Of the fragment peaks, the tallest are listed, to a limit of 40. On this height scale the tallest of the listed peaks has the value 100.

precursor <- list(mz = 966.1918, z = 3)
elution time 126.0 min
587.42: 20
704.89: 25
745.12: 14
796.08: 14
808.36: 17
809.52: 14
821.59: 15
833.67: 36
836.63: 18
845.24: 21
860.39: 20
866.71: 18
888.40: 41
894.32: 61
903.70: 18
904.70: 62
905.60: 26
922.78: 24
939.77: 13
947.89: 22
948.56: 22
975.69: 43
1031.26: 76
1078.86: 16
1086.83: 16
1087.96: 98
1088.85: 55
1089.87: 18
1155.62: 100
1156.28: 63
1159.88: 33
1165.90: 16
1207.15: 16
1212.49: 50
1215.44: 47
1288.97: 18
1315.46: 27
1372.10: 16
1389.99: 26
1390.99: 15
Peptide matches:
#1 SEEQIK(+8)LESLNEVTEAIAANK(+8)DSILK(+8) (99%)
Molecular formula: C105[13C]18H210N26[15N]6O46
Theoretical neutral mass: 2895.5503 Da
Share of listed intensity explained: 73%
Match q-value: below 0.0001
Organism: Staphylococcus aureus
Observed mass: 2895.554 Da
Labelled peaks: 587.42 b5, 745.12 y14^2, 796.08 b14-H2O^2, 833.67 y7, 836.63 b7, 866.71 y16^2, 894.32 y24^3, 904.70 y8, 905.60 y8 M+1, 948.56 b8-NH3, 975.69 y9, 1031.26 y19^2, 1078.86 y20-H2O^2, 1087.96 y20^2, 1088.85 y10, 1155.62 y21^2, 1159.88 y11, 1165.90 b10, 1212.49 y22^2, 1215.44 b22^2, 1288.97 y12, 1315.46 b24^2, 1372.10 b25^2, 1389.99 y13, 1390.99 y13 M+1

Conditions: The specimen is from Staphylococcus aureus subsp. aureus str. Newman. The proteins were cleaved with trypsin. Method used for fragmentation: CID. Low-resolution MS/MS; allow 0.5 m/z on fragment masses.